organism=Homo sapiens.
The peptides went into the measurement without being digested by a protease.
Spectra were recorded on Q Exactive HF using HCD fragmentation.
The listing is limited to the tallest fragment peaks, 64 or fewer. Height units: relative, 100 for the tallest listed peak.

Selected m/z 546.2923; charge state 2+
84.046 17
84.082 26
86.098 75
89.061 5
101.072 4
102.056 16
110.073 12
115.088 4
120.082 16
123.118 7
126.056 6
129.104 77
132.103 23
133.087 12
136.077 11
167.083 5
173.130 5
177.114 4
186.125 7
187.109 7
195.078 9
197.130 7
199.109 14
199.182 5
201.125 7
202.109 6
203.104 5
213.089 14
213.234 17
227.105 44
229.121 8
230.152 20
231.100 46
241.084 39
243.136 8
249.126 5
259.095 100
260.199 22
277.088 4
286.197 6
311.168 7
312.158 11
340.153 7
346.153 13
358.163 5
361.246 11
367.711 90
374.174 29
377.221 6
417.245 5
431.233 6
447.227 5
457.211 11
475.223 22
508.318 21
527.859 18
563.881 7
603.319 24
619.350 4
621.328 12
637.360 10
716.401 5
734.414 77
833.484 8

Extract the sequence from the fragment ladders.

The neutral mass is 1090.570 Da for the 2+ precursor at m/z 546.2923.

y series, read from the C-terminus, starting from water plus a proton (19.018):
y1 132.103: +113.085 = L/I
y2 260.199: +128.096 = K
y3 361.246: +101.047 = T
y4 508.318: +147.072 = F
y5 637.360: +129.042 = E
y6 734.414: +97.054 = P
y7 833.484: +99.070 = V
Whole peptide (MH+) minus the last y ion: 258.09 = perhaps E + E

The b series is read from the N-terminus and starts from a proton (1.007):
b2 259.095: +258.088 = perhaps E + E
b3 358.163: +99.068 = V

Reading, N- to C-terminus: {258.088}VPEFTKL (unresolved stretches are given as masses). L stands for leucine or isoleucine, which have the same mass.

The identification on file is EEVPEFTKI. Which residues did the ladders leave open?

Gap 258.088 -> EE (258.085)
Whole peptide: calculated 1090.555 Da, measured 1090.570.

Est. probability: 0.99
What each peak is:
m/z 259.095: b(2)
m/z 367.711: y(6)++
m/z 734.414: y(6)
m/z 86.098: immonium L/I
m/z 231.100: a(2)
m/z 227.105: PE internal
m/z 241.084: b(2)-H2O
m/z 374.174: PEF internal
m/z 84.082: immonium K-NH3
m/z 603.319: PEFTK internal
m/z 132.103: y(1)
m/z 475.223: PEFT internal
m/z 260.199: y(2)
m/z 508.318: y(4)
m/z 230.152: TK internal
m/z 84.046: immonium E-H2O
m/z 102.056: a(1)
m/z 120.082: immonium F
m/z 199.109: PE-CO internal
m/z 361.246: y(3)
m/z 637.360: y(5)
m/z 833.484: y(7)
m/z 229.121: EV internal
m/z 197.130: VP internal
m/z 340.153: b(3)-H2O
m/z 201.125: EV-CO internal
m/z 377.221: FTK internal
m/z 358.163: b(3)
m/z 716.401: y(6)-H2O
m/z 249.126: FT internal
m/z 417.245: y(7)++
m/z 619.350: y(5)-H2O